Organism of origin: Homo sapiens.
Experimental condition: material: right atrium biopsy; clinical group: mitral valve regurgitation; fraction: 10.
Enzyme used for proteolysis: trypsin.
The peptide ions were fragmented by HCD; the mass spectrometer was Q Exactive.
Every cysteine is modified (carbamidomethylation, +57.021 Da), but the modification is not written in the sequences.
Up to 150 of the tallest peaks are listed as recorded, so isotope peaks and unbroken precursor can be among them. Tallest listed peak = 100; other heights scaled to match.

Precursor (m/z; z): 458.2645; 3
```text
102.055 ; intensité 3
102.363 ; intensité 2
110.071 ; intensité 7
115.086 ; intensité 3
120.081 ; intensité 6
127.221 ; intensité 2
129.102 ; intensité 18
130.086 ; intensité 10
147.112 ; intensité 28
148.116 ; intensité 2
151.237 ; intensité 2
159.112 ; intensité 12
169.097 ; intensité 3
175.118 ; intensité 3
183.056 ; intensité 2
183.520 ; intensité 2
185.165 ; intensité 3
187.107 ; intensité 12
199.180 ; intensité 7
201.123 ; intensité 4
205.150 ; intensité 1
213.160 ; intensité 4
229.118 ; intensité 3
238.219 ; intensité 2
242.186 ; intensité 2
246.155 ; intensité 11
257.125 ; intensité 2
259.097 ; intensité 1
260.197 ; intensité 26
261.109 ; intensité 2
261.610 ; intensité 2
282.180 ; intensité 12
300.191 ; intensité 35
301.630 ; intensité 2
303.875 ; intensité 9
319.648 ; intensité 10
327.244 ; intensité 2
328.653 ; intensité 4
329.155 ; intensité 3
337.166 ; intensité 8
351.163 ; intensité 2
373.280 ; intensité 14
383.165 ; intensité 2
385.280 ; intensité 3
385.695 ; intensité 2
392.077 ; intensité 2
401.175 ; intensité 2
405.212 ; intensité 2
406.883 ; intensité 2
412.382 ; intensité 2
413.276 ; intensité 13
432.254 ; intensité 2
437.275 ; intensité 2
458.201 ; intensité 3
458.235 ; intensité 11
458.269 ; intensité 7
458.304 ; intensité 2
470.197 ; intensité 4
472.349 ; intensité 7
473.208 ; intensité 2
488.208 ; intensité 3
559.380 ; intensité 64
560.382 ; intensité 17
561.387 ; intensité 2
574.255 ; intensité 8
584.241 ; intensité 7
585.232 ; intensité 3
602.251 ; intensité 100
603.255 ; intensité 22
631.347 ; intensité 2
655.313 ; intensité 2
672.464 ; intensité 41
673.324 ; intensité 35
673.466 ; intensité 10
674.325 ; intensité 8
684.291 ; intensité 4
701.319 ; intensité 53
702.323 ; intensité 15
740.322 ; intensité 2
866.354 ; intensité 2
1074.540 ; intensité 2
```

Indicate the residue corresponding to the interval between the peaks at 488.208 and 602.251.
The gap equals 114.043 and corresponds to asparagine (N), which has a residue mass of 114.043.

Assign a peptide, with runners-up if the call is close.
ERDSNVLSVIIK, probability 99%

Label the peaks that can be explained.
102.055 [a1], 129.102 [y1-H2O], 130.086 [y1-NH3], 147.112 [y1], 148.116 [y1 isotope], 159.112 [internal SV-CO], 169.097 [internal SV-H2O], 185.165 [internal VL-CO], 187.107 [internal SV], 201.123 [internal LS], 213.160 [internal VL], 242.186 [y2-H2O], 260.197 [y2], 282.180 [internal VLS-H2O], 300.191 [internal VLS], 301.630 [b5++], 351.163 [b6++], 373.280 [y3], 383.165 [b3-H2O], 401.175 [b3], 413.276 [internal LSVI], 470.197 [b4-H2O], 472.349 [y4], 473.208 [internal RDSN], 488.208 [b4], 559.380 [y5], 560.382 [y5 isotope], 561.387 [y5 2nd isotope], 574.255 [a5], 584.241 [b5-H2O], 602.251 [b5], 603.255 [b5 isotope], 672.464 [y6], 673.324 [a6], 673.466 [y6 isotope], 674.325 [a6 isotope], 684.291 [b6-NH3], 701.319 [b6], 702.323 [b6 isotope]

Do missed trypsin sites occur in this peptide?
1 skipped, after R2.